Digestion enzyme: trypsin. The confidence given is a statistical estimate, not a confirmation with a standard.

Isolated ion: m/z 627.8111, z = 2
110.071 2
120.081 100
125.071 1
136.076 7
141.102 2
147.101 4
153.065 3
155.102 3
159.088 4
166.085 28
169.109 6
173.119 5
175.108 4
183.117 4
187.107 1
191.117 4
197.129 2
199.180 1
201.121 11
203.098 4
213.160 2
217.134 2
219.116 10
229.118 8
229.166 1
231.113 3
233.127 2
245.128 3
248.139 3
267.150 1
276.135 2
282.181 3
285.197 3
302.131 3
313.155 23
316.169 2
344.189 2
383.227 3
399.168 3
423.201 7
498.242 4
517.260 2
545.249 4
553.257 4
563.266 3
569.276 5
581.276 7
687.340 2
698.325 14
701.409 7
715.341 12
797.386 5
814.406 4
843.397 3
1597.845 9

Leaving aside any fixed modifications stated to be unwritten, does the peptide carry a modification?
No, none.

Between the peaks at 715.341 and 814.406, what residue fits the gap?
The residue mass of valine (V) is 99.068, which matches the gap of 99.065.

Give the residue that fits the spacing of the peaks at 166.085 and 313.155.
Spacing 147.070 -> phenylalanine (F), residue mass 147.068.

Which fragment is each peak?
y1 = 166.09, y2 = 313.16, y5 = 687.34, b2 = 229.12, b7 = 715.34, b8 = 814.41, y3-H2O = 423.20, b8-NH3 = 797.39, a2 = 201.12, internal PF-CO = 217.13, internal PF = 245.13, internal QF-CO = 248.14, internal QF = 276.14, imm(F) = 120.08

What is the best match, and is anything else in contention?
VEANGPFVQFF (99%)

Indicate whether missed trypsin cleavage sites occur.
Missed sites: 0.

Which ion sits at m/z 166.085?
m/z 166.085 is assigned as y1, that is, the last residue (F), charge 1+.

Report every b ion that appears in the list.
b2, b7 and b8.